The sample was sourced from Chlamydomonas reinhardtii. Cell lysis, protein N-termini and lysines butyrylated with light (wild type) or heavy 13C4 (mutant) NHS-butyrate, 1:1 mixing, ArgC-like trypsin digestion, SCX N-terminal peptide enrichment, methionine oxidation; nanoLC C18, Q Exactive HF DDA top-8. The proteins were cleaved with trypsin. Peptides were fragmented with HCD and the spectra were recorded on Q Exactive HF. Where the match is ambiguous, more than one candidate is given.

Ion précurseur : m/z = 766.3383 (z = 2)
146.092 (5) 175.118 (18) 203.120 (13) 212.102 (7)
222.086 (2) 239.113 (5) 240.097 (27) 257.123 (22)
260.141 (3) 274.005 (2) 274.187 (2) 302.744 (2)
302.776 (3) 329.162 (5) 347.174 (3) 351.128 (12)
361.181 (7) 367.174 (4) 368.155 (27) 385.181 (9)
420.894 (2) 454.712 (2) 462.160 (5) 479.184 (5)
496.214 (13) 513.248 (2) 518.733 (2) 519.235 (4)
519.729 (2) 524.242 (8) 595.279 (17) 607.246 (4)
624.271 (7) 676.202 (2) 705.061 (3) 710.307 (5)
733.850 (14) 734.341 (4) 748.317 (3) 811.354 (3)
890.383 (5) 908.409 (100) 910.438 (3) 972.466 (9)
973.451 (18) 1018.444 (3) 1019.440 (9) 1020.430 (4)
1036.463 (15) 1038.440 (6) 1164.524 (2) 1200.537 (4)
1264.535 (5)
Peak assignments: y1 175.118, a2 212.102, b2-H2O 222.086, b2 240.097, internal-QQ 257.123, b3-NH3 351.128, y3 361.181, b3 368.155, internal-QQQ 385.181, y8++ 454.712, b4-NH3 479.184, b4 496.214, y9++ 518.733, y4 524.242, y5 595.279, b5-NH3 607.246, b5 624.271, y6 710.307, y7 811.354, y8 908.409, y9-NH3 1019.440, y9 1036.463, y10 1164.524
Ranked matches:
  (-17.03)-QQQQQPTDAYADR [99%]
Modified residues: cyclisation to pyroglutamate on the N-terminus
Molecular formula: C63H94N20O25
Calculated monoisotopic mass: 1530.6699 Da
Bonds covered: 10 of 12
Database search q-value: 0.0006
Measured neutral mass: 1530.662 Da
Residues the ladder does not order: Q1-Q2, A11-D12